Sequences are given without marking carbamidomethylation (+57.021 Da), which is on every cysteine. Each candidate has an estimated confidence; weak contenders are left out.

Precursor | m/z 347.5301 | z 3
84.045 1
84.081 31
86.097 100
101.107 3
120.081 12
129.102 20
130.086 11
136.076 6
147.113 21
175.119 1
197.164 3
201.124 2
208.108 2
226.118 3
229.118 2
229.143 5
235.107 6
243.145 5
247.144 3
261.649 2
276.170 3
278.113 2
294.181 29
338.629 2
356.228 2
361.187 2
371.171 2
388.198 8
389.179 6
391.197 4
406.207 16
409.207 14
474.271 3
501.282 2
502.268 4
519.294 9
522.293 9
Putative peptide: KNYLIDFK, firm
PTMs: none | Molecular formula: C50H77N11O13 | Calculated mass: 1039.5702 Da | Cleavages seen: 6 of 7 | Protein: Testis-expressed protein 10 (TEX10, Q9NXF1) | Location: 385-392 | Protein's organism: Homo sapiens | Order taken from the database: K1-N2
Identified fragments:
* 84.081 = imm K-NH3
* 86.097 = imm L/I
* 101.107 = a1
* 120.081 = imm F
* 129.102 = y1-H2O
* 130.086 = y1-NH3
* 136.076 = imm Y
* 147.113 = y1
* 201.124 = internal ID-CO
* 226.118 = b2-NH3
* 229.118 = internal ID
* 243.145 = b2
* 261.649 = y4++
* 276.170 = y2-H2O
* 278.113 = internal NY
* 294.181 = y2
* 388.198 = b3-H2O
* 389.179 = b3-NH3
* 391.197 = y3-H2O
* 406.207 = b3
* 409.207 = y3
* 501.282 = b4-H2O
* 502.268 = b4-NH3
* 519.294 = b4
* 522.293 = y4

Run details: Species sampled: Homo sapiens. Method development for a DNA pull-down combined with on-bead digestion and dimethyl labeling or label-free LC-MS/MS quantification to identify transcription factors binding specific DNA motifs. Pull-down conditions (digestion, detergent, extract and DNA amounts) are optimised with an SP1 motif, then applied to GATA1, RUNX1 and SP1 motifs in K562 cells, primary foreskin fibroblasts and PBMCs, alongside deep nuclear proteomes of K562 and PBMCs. Enzyme used for proteolysis: trypsin. The fragments were produced by HCD.